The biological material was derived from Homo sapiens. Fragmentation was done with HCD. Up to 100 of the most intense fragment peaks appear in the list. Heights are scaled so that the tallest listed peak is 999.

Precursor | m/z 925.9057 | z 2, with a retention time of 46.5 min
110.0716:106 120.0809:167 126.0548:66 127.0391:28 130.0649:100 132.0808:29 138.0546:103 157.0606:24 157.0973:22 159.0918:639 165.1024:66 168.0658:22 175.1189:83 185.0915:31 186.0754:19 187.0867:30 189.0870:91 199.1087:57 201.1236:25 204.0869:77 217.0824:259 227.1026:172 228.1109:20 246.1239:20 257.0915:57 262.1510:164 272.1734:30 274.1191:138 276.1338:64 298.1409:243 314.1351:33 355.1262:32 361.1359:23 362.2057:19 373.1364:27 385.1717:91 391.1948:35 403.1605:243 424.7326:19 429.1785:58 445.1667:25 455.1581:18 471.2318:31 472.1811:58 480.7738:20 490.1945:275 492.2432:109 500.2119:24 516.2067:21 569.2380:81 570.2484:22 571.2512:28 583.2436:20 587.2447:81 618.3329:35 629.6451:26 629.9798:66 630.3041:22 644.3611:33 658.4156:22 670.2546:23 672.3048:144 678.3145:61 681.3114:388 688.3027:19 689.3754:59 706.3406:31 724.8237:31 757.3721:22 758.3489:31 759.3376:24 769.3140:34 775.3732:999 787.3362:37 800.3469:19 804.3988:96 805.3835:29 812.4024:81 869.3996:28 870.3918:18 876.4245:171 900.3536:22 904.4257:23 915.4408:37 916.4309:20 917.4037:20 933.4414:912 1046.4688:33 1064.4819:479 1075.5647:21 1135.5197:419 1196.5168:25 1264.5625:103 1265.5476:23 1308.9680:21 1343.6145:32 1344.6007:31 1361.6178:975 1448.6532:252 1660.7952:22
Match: SEWSPEAMGTPWTESR, 99%
Modified residues: none
Formula: C80H115N21O28S
Bond coverage: 14 of 15
Stretches of unproven order: S1-E2
Identified fragments:
775.37  y6
1361.62  y12
933.44  y8
159.09  imm. W
1064.48  y9
1135.52  y10
681.31  y12 2+
490.19  b4
217.08  b2
1448.65  y13
298.14  internal PEA
403.16  b3
227.10  internal PE
876.42  y7
262.15  y2
672.30  y12-H2O 2+
274.12  internal WS
492.24  y4
1264.56  y11
385.17  internal SPEA
189.09  a2
175.12  y1
569.24  b5-H2O
587.24  b5
678.31  y5
472.18  b4-H2O
429.18  internal PEAM
199.11  internal TP
915.44  y8-H2O
787.34  b7
391.19  y3
769.31  b7-H2O
314.14  internal SPE
1046.47  y9-H2O
1343.61  y12-H2O
1344.60  y12-NH3
724.82  y13 2+
185.09  internal SP
758.35  y6-NH3
500.21  internal EWSP
900.35  b8-H2O
757.37  y6-H2O
157.10  internal SP-CO
246.12  internal WS-CO